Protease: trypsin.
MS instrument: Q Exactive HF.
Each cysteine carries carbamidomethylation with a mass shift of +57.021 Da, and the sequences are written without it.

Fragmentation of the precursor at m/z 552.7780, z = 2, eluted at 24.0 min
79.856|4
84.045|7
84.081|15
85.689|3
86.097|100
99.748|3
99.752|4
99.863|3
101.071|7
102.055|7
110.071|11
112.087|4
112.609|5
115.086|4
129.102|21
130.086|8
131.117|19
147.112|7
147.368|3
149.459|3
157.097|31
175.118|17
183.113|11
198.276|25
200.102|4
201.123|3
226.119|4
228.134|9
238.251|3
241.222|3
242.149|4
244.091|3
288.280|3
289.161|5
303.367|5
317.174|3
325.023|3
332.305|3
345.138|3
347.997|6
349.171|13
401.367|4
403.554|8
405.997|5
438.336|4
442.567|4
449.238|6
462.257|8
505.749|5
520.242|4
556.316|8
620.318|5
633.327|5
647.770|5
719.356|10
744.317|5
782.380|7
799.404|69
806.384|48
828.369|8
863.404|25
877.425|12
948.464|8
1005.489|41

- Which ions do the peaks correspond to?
  * 147.11 = y1
* 349.17 = y3
* 462.26 = y4
* 719.36 = y6
* 806.38 = y7
* 877.43 = y8
* 948.46 = y9
* 1005.49 = y10
* 157.10 = b2
* 228.13 = b3
* 130.09 = y1-NH3
* 129.10 = a2
* 183.11 = int. LS-H2O
* 200.10 = int. GAA
* 201.12 = int. LS
* 242.15 = int. QL
* 345.14 = int. SEQ
* 84.05 = Imm-E-H2O
* 84.08 = Imm-K-NH3
* 86.10 = Imm-L/I
* 101.07 = Imm-Q
* 102.06 = Imm-E

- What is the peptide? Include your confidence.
  1) VGAASEQLSDK [99%]

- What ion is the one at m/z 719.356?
  You are looking at y6 at m/z 719.356, which corresponds to the last 6 residues (EQLSDK), charge 1+.

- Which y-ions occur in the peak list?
  y1, y3, y4, y6, y7, y8, y9 and y10.